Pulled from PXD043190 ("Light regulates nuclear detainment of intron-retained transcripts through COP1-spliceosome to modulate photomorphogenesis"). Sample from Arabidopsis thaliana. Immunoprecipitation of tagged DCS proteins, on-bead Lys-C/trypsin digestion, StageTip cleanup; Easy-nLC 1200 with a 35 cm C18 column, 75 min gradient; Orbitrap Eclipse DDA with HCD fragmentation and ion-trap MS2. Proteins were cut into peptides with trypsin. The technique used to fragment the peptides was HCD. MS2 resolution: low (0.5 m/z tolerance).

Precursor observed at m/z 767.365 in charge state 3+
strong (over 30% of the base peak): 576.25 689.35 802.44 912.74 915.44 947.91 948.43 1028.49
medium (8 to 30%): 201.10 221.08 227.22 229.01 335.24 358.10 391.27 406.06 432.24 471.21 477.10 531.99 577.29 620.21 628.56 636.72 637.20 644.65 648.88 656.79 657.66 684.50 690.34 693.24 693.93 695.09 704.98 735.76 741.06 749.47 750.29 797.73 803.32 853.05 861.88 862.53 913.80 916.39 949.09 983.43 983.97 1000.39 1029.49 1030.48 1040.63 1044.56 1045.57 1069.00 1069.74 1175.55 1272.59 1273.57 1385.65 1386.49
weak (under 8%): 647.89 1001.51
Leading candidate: YGNAATEGEIPMELLLGQSER with a sodium ion in place of a proton (+21.982 Da) (unlocalised), probable
Observed mass: 2299.073 Da
Peak annotations: 221.08 b2, 335.24 b3, 391.27 y3, 406.06 b4, 477.10 b5, 576.25 y5, 577.29 y5 isotope, 637.20 y11²⁺, 684.50 b13-H2O²⁺ or y12-H2O²⁺, 689.35 y6, 690.34 y6 isotope, 693.24 b13²⁺ or y12²⁺, 741.06 b14-H2O²⁺, 750.29 b14²⁺, 797.73 y14²⁺ or b15-H2O²⁺, 802.44 y7, 803.32 y7 isotope, 861.88 y15²⁺, 912.74 y16²⁺, 915.44 y8 or b9, 948.43 y17²⁺, 983.97 y18²⁺, 1028.49 b10, 1029.49 b10 isotope, 1040.63 y19²⁺, 1044.56 y9, 1045.57 y9 isotope, 1069.00 y20²⁺, 1175.55 y10, 1272.59 y11, 1273.57 y11 isotope, 1385.65 y12 or b13